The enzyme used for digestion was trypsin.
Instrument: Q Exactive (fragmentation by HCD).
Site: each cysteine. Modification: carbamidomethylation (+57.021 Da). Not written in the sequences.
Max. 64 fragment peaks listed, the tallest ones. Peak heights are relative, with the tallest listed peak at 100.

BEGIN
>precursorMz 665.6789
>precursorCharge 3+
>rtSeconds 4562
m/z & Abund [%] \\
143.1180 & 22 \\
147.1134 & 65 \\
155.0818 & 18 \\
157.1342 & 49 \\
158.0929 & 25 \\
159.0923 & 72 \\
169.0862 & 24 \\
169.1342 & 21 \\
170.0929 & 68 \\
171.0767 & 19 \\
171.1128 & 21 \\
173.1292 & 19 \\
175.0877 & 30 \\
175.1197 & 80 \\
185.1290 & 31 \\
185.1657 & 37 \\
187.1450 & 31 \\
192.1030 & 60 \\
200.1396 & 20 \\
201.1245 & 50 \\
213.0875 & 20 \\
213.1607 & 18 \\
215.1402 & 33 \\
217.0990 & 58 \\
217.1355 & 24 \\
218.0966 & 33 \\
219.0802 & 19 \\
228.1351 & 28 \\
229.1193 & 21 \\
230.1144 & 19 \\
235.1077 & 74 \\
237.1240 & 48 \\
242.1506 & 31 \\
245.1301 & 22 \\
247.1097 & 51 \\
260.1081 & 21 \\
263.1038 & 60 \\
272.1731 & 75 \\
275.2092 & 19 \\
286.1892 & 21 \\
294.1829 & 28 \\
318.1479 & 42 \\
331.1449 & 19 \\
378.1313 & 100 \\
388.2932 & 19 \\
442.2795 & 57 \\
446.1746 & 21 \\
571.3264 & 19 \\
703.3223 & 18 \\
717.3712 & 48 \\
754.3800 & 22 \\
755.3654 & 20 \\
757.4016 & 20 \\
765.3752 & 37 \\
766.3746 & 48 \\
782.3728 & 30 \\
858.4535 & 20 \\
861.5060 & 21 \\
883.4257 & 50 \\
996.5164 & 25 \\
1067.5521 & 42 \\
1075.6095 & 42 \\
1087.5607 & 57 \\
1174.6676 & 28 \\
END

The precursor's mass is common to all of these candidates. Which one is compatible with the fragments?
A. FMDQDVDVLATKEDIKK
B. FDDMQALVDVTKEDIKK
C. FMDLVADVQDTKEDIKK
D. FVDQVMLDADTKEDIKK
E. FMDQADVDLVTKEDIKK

FDDMQALVDVTKEDIKK, listed as B.

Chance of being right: 0.99
Fragment annotation:
mz,ion
147.11,y1
235.11,a2
263.10,b2
275.21,y2
378.13,b3
388.29,y3
858.45,y15-NH3²⁺
861.51,y7
1075.61,y9
1174.67,y10